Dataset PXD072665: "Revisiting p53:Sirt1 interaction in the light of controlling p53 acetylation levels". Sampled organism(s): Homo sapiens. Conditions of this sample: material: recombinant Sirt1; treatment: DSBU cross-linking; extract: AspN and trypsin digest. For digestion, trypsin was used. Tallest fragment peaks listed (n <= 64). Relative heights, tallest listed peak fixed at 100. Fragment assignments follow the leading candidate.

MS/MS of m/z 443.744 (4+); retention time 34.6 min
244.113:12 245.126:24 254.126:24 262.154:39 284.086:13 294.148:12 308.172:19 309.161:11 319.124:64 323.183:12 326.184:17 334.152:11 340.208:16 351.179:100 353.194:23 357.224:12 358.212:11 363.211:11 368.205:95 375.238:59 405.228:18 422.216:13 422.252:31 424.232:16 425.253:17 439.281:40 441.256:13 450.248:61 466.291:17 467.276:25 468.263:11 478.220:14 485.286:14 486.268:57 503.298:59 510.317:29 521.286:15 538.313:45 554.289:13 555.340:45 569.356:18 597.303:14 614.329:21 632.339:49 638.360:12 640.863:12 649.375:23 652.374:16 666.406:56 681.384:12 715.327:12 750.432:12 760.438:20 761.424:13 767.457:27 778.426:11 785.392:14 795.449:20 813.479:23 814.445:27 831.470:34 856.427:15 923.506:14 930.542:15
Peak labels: 368.205 PNR internal, 503.298 y4, 375.238 y3, 486.268 y4-NH3, 666.406 PNRVAK internal, 632.339 y5, 538.313 PNRVA internal, 262.154 y2, 831.470 y7, 814.445 y7-NH3, 467.276 PNRV internal, 245.126 y2-NH3, 649.375 y11 2+, 614.329 y5-H2O, 760.438 y6, 930.542 y8, 485.286 y4-H2O, 554.289 WPNR internal, 357.224 y3-H2O, 640.863 y11-NH3 2+, 358.212 y3-NH3
First choice: KC(+57.02)WPNRVAKEQISR
Confidence: 0.99
Mods: carbamidomethylation on C2
Formula: C76H126N26O21S
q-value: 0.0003
Observed mass: 1770.947 Da
Residues whose order the peaks leave open: K1-W3, P4-R6, S13-R14